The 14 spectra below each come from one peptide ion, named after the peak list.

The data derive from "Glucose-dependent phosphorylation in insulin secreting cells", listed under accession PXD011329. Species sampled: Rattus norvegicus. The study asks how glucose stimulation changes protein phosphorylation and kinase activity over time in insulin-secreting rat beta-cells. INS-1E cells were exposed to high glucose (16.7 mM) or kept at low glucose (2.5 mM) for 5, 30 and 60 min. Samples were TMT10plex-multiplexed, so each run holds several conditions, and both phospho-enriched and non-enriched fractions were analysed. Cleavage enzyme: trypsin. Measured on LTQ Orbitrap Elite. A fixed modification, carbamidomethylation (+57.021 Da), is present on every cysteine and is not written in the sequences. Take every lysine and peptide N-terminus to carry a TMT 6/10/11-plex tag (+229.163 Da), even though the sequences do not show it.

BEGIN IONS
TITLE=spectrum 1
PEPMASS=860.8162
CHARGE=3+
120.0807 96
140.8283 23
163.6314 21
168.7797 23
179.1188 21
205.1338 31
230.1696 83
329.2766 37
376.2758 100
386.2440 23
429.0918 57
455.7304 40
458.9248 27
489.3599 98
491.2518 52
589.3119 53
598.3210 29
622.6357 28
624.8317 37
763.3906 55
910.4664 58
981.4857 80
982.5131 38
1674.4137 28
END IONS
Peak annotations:
y1 +K	376.28
y2 +L	489.36
b4	763.39
b6 +FA	981.49
Imm-F	120.08
tag ion	230.17
Match: EQFEFALTAVAEEVNAILK - probable, 90%
Organism: Rattus norvegicus
Observed mass: 2579.427 Da
Order taken from the database: E1-E4, F5-A6, L7-I17

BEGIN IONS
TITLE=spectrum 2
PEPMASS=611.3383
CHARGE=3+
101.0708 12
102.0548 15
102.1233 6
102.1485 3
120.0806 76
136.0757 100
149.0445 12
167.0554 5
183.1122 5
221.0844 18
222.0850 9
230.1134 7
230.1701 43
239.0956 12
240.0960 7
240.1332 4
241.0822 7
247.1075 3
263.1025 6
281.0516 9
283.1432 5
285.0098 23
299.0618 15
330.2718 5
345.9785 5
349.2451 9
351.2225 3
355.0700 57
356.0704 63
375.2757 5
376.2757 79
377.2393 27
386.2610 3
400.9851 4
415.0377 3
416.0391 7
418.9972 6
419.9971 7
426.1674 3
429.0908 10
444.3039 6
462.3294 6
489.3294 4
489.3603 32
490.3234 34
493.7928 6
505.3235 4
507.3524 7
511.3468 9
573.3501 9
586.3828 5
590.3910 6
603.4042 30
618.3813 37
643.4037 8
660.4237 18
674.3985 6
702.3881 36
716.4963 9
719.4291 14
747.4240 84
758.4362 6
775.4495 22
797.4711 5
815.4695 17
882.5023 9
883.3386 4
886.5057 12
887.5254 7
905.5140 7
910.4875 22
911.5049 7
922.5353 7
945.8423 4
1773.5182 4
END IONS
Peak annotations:
y1 +K	376.28
y2 +L	489.36
y3 +N	603.40
y4 +G	660.42
y5 +D	775.45
b1 +F	377.24
b2 +L	490.32
b3 +Q	618.38
b4 +E	747.42
b5 +Y	910.49
y4-NH3	643.40
a1	349.25
a2	462.33
a3	590.39
a4	719.43
int. FD	263.10
int. YFD	426.17
Imm-Q	101.07
Imm-E	102.05
Imm-F	120.08
Imm-Y	136.08
tag ion	230.17
Match: FLQEYFDGNLK - confident, 99%
Organism: Rattus norvegicus
Observed mass: 1830.993 Da
Order taken from the database: none

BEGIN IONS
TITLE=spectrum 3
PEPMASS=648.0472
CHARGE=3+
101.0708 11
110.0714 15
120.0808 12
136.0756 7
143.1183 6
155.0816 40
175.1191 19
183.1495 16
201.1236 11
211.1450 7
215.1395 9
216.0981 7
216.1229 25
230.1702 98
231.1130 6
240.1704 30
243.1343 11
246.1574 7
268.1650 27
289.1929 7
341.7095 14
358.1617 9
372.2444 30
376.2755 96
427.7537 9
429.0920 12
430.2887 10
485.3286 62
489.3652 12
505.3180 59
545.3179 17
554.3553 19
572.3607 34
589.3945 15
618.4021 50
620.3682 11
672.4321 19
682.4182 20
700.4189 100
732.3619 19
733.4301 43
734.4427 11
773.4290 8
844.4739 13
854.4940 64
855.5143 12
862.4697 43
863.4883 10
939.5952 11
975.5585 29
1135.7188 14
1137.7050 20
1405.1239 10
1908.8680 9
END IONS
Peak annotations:
y1 +K	376.28
y2 +E	505.32
y3 +L	618.40
y4 +D	733.43
y5 +E	862.47
y6 +L	975.56
b2 +AA	372.24
b3 +I	485.33
b4 +S	572.36
b5 +Q	700.42
b7 +PG	854.49
b4-H2O	554.36
int. PG	155.08
int. IS	201.12
int. LE-CO	215.14
int. SQ	216.10
int. LE	243.13
int. PGI	268.17
int. LED	358.16
Imm-Q	101.07
tag ion	230.17
Match: AAISQPGILEDLEK - confident, 99%
Organism: Rattus norvegicus
Observed mass: 1941.120 Da
Order taken from the database: A1-A2, P6-G7

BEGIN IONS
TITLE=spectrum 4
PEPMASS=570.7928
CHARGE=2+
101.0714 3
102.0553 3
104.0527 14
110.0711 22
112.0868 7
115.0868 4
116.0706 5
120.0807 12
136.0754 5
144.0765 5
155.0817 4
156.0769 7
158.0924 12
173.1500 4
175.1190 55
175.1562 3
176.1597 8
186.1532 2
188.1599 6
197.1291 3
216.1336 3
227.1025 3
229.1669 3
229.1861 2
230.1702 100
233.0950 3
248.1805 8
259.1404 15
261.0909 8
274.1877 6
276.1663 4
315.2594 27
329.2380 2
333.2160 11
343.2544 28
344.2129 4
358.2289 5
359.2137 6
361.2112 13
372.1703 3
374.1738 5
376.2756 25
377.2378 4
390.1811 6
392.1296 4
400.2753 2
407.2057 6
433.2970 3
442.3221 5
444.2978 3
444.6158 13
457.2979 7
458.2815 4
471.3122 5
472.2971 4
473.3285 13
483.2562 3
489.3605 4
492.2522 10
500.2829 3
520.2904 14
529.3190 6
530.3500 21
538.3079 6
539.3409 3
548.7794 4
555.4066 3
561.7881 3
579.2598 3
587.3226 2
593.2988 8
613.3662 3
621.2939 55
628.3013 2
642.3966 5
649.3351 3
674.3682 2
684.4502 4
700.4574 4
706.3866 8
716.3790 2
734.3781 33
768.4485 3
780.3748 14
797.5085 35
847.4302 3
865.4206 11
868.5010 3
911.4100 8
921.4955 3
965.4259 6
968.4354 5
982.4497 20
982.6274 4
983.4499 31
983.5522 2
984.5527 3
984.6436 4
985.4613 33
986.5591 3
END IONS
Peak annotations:
y1 +R	175.12
y2 +T	276.17
y3 +M	407.21
y4 +I	520.29
y5 +E	649.34
y6 +M	780.37
b1 +M	361.21
b2 +M	492.25
b3 +E	621.29
b4 +I	734.38
b5 +M	865.42
y1-NH3	158.09
y2-NH3	259.14
y3-NH3	390.18
a1	333.22
a3	593.30
a4	706.39
p-H2O(2+)	561.79
int. MEI	374.17
Imm-E	102.06
Imm-M	104.05
Imm-R-NH3	112.09
tag ion	230.17
Match: MMEIMTR - confident, 99%
Observed mass: 1139.571 Da
Order taken from the database: none

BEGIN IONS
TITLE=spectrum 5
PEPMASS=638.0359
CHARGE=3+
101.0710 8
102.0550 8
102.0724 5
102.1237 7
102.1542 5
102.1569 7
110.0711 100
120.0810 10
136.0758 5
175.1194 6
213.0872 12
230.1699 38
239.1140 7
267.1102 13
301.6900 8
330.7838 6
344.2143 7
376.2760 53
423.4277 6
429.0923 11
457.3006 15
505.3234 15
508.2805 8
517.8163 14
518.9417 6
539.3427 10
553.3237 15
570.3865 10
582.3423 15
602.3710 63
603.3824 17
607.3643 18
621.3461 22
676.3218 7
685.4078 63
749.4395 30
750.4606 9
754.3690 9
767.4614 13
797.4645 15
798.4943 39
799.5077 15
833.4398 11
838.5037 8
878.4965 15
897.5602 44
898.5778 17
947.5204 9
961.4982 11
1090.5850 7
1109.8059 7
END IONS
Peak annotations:
y1 +K	376.28
y2 +E	505.32
y3 +P	602.37
y3(2+)	301.69
y4 +F	749.44
y5 +E	878.50
y6(2+) +H	508.28
b1 +N	344.21
b2 +I	457.30
b3 +L	570.39
b4 +D	685.41
b5 +L	798.49
b6 +V	897.56
b7(2+) +H	517.82
b8(2+) +E	582.34
int. HE-CO	239.11
int. HE	267.11
Imm-E	102.06
Imm-H	110.07
Imm-F	120.08
tag ion	230.17
Match: NILDLVHEFPEK - confident, 99%
Organism: Rattus norvegicus
Observed mass: 1911.086 Da
Order taken from the database: none

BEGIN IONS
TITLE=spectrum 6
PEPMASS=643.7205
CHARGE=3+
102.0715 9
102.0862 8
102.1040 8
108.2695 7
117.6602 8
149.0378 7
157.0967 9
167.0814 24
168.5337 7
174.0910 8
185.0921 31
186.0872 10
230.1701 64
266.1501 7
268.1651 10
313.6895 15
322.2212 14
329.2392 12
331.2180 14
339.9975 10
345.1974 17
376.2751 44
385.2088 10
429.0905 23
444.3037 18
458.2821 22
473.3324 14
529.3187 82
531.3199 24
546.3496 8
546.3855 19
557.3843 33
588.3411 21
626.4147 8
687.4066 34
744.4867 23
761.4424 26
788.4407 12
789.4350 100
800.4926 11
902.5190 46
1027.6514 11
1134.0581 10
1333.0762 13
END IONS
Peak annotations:
y1 +K	376.28
y3 +GL	546.39
y4(2+) +P	322.22
y5 +T	744.49
b1 +D	345.20
b2 +L	458.28
b3 +A	529.32
b5 +PY	789.44
b6 +L	902.52
y4-NH3	626.41
a5	761.44
int. PS-CO	157.10
int. PS-H2O	167.08
int. PS	185.09
int. PGL	268.17
int. PSVT	385.21
tag ion	230.17
Match: DLAPYLPSVTPGLK - confident, 99%
Observed mass: 1928.140 Da
Order taken from the database: P4-Y5, P7-V9, G12-L13

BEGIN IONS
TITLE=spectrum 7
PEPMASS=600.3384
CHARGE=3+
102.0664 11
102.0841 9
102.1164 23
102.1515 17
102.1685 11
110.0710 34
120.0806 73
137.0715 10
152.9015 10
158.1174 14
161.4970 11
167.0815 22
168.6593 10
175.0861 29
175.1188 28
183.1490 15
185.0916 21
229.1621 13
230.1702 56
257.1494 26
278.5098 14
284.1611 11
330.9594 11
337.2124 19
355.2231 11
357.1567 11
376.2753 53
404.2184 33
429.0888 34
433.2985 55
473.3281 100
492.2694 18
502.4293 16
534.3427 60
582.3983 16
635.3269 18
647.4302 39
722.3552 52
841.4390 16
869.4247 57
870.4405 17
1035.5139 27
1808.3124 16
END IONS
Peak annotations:
y1 +K	376.28
y2 +G	433.30
y3 +T	534.34
y4 +L	647.43
b2 +FD	492.27
b4 +TE	722.36
b5 +F	869.42
int. PSV	284.16
Imm-F	120.08
tag ion	230.17
Match: FDTEFPSVLTGK - confident, 99%
Organism: Rattus norvegicus
Observed mass: 1797.993 Da
Order taken from the database: F1-D2, T3-E4, P6-V8

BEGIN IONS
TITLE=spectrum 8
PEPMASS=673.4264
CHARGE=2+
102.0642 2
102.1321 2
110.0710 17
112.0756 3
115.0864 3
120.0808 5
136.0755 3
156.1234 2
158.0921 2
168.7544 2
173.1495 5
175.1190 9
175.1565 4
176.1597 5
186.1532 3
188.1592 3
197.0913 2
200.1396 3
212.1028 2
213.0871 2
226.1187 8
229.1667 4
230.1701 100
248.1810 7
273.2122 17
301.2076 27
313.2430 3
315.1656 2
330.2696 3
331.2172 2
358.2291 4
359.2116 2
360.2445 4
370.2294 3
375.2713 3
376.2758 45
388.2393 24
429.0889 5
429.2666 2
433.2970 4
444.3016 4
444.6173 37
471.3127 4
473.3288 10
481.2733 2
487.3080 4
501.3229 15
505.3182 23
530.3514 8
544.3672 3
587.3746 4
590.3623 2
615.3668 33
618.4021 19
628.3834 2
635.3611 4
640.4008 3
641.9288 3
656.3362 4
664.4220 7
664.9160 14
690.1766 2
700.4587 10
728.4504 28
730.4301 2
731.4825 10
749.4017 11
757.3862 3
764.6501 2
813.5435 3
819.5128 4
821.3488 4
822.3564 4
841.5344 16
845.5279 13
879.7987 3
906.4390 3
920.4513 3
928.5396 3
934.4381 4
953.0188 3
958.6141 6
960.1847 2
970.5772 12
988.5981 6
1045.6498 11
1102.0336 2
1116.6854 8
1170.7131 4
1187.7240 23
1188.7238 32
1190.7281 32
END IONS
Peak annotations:
y1 +K	376.28
y2 +E	505.32
y3 +I	618.40
y4 +L	731.48
y5 +N	845.53
y6 +L	958.61
y7 +S	1045.65
b1 +A	301.21
b2 +S	388.24
b3 +L	501.32
b4 +N	615.37
b5 +L	728.45
b6 +I	841.53
b7 +E	970.58
y2-H2O	487.31
b2-H2O	370.23
a1	273.21
a2	360.24
a3	473.33
a4	587.37
a5	700.46
a6	813.54
p-H2O(2+)	664.42
p-NH3(2+)	664.92
int. SLN	315.17
tag ion	230.17
Match: ASLNLIEK - confident, 99%
Observed mass: 1344.838 Da
Order taken from the database: none

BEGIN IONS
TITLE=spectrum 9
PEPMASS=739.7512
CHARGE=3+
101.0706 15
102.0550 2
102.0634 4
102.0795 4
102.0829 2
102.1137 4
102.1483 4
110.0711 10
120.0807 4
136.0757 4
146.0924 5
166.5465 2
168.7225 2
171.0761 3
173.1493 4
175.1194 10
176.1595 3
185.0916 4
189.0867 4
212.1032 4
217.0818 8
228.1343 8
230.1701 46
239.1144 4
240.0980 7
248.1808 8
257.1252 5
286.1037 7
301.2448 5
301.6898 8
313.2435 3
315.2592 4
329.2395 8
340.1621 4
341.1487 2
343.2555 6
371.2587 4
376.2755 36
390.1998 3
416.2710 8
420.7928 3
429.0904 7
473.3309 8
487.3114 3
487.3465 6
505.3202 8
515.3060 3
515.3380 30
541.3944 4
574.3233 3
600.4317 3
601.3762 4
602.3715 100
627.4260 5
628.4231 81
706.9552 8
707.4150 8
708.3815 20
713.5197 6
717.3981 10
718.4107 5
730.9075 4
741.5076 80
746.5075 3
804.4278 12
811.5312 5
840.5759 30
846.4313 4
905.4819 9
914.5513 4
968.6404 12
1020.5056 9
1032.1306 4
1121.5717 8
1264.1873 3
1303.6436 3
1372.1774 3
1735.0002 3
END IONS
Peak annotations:
y1 +K	376.28
y2 +E	505.32
y3 +P	602.37
y3(2+)	301.69
y4 +D	717.40
y5 +S	804.43
y6 +T	905.48
y7 +D	1020.51
b1 +V	329.24
b2 +S	416.27
b3 +V	515.34
b4 +L	628.42
b5 +I	741.51
b6 +V	840.58
b7 +Q	968.64
y2-H2O	487.31
a1	301.24
a3	487.35
a4	600.43
int. TS-H2O	171.08
int. TS	189.09
int. TD	217.08
int. VQ	228.13
int. QQ	257.13
Imm-Q	101.07
Imm-E	102.06
tag ion	230.17
Match: VSVLIVQQTDTSDPEK - confident, 99%
Organism: Rattus norvegicus
Observed mass: 2216.232 Da
Order taken from the database: Q8-T9

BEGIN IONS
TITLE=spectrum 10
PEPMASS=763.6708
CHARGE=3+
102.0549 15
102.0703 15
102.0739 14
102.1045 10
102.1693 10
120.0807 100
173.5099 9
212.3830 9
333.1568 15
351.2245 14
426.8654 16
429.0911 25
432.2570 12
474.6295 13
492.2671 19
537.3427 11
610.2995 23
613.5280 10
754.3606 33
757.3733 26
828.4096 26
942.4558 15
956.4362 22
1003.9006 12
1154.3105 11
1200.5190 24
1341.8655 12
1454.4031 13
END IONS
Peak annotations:
y5	610.30
y6 +F	757.37
y7 +A	828.41
y8 +N	942.46
b2 +FD	492.27
b4 +FD	754.36
b6 +SD	956.44
b8 +ED	1200.52
int. FNA	333.16
Imm-E	102.05
Imm-F	120.08
Match: FDFDSDEDFNAFFNSSR - probable, 90%
Observed mass: 2287.991 Da
Order taken from the database: F1-D2, F3-D4, S5-D6, E7-D8, F13-R17

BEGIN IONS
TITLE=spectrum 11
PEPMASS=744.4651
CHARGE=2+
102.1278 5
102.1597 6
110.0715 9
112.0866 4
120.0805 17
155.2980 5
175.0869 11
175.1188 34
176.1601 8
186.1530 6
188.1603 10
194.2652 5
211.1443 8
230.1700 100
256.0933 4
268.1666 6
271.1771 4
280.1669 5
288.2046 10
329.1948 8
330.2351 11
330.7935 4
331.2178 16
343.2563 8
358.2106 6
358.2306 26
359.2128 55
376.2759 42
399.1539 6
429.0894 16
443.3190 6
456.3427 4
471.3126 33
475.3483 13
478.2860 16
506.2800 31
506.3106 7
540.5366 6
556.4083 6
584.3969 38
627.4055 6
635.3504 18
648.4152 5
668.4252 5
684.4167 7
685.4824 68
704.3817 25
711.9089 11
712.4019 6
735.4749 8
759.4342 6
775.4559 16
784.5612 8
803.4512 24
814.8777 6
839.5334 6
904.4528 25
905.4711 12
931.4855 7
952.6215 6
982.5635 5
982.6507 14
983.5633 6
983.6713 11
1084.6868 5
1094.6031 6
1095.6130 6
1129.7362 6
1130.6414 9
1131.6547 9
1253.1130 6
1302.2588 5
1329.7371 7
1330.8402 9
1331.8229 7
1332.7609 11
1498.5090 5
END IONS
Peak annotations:
y1 +K	376.28
y2 +V	475.35
y4 +PL	685.48
y7 +PTV	982.65
b1 +E	359.21
b2 +F	506.28
b4 +PT	704.38
b5 +V	803.45
a1	331.22
a2	478.29
a5	775.46
Imm-F	120.08
tag ion	230.17
Match: EFPTVPLVK - confident, 99%
Organism: Rattus norvegicus
Observed mass: 1486.916 Da
Order taken from the database: P3-T4, P6-L7

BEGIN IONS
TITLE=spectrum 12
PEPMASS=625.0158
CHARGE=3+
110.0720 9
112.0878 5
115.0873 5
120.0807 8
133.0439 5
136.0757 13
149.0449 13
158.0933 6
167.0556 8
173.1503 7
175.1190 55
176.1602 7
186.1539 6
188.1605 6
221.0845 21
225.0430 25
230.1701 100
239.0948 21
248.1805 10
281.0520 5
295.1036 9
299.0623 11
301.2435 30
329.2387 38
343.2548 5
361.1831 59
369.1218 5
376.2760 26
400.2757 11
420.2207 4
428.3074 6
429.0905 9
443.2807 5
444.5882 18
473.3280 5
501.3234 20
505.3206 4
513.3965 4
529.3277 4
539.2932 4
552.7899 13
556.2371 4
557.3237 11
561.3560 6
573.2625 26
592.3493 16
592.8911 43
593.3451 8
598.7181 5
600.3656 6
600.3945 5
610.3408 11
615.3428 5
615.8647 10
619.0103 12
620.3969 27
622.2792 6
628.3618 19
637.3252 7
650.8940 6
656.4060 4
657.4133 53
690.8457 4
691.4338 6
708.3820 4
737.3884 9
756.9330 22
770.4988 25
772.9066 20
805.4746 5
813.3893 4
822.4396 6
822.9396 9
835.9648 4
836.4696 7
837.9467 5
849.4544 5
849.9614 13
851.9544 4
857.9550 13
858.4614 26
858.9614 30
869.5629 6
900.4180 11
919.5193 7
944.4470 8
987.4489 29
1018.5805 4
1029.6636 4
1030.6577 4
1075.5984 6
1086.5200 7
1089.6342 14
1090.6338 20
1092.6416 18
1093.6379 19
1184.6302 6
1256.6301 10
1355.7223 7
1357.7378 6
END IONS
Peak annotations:
y1 +R	175.12
y3 +GE	361.18
y5 +PD	573.26
y12(2+)	637.33
y14(2+) +TV	737.39
y15(2+) +A	772.91
b1 +V	329.24
b2 +A	400.28
b3 +T	501.32
b4 +V	600.39
b5 +G	657.41
b6 +L	770.50
b7 +V	869.56
b11(2+)	650.89
b13(2+) +PD	756.93
b15(2+) +GE	849.96
y1-NH3	158.09
y5-NH3	556.24
y7-NH3	813.39
y8-NH3	900.42
y9-NH3	987.45
y10-NH3	1086.52
y12-NH3	1256.63
a1	301.24
a3	473.33
p-H2O(3+)	619.01
Imm-R-NH3	112.09
tag ion	230.17
Match: VATVGLVSSTRPDGER - confident, 99%
Organism: Rattus norvegicus
Observed mass: 1872.026 Da
Order taken from the database: S8-R11, P12-D13, G14-E15

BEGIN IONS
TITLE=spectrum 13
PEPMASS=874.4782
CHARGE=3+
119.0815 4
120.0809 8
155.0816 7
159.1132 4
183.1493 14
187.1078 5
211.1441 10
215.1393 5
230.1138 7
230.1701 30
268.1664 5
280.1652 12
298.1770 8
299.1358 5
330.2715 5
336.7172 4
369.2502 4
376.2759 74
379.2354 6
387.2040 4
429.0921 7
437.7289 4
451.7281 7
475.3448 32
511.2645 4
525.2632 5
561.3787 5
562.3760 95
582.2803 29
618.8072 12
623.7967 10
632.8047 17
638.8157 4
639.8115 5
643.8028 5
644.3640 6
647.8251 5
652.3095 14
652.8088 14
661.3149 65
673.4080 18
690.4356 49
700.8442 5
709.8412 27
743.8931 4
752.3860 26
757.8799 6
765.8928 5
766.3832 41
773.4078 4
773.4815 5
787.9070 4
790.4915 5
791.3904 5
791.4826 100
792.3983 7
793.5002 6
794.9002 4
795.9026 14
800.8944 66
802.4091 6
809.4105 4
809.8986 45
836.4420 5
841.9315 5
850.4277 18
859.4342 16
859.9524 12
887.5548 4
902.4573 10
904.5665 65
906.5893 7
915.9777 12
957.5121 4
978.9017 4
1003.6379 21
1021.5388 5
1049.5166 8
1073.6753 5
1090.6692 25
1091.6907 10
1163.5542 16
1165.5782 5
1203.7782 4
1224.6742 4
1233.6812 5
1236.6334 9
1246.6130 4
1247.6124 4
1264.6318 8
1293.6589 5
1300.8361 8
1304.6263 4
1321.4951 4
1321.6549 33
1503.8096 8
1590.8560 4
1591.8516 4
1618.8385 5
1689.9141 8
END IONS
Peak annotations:
y1 +K	376.28
y2 +V	475.34
y3 +S	562.38
y4 +Q	690.44
y5 +T	791.48
y6 +L	904.57
y7 +V	1003.64
y8 +S	1090.67
b4(2+)	387.20
b5(2+) +E	451.73
b6 +F	1049.52
b6(2+)	525.26
b7 +N	1163.55
b7(2+)	582.28
b8(2+) +T	632.80
b9(2+) +G	661.31
b10(2+) +P	709.84
b11(2+) +L	766.38
b12(2+) +S	809.90
b13(2+) +V	859.43
b14(2+) +L	915.98
y4-NH3	673.41
y4-H2O(2+)	336.72
b8-H2O(2+)	623.80
b9-H2O(2+)	652.31
b9-NH3(2+)	652.81
b12-H2O(2+)	800.89
b13-H2O(2+)	850.43
int. GP	155.08
int. SV-CO	159.11
int. PL-CO	183.15
int. SV	187.11
int. PL	211.14
int. LT	215.14
int. TQ	230.11
int. GPL	268.17
int. PLS-H2O	280.17
int. PLS	298.18
Imm-F	120.08
tag ion	230.17
Match: REEEEFNTGPLSVLTQSVK - confident, 99%
Organism: Rattus norvegicus
Observed mass: 2620.413 Da
Order taken from the database: R1-E4

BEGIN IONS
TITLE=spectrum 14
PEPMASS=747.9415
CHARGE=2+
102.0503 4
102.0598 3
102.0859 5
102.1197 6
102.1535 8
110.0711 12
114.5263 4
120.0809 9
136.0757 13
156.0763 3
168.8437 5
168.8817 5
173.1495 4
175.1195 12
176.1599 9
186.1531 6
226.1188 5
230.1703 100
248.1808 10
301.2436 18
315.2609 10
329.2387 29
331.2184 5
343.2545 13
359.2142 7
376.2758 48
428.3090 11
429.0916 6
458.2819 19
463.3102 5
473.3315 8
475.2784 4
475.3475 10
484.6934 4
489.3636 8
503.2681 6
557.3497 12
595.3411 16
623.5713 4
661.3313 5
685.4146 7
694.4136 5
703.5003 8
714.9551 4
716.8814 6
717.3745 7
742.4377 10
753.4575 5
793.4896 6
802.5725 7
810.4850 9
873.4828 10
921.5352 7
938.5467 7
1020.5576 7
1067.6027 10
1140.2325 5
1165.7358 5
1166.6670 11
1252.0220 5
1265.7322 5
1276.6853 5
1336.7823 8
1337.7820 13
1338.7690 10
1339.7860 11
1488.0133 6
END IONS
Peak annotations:
y1 +K	376.28
y2 +V	475.35
y4 +MF	753.46
y5 +G	810.49
y6 +Q	938.55
y7 +E	1067.60
y8 +V	1166.67
b1 +V	329.24
b2 +V	428.31
b3 +E	557.35
b4 +Q	685.41
b5 +G	742.44
b6 +M	873.48
b7 +F	1020.56
a1	301.24
Imm-F	120.08
tag ion	230.17
Match: VVEQGMFVK - confident, 99%
Organism: Rattus norvegicus
Observed mass: 1493.868 Da
Order taken from the database: none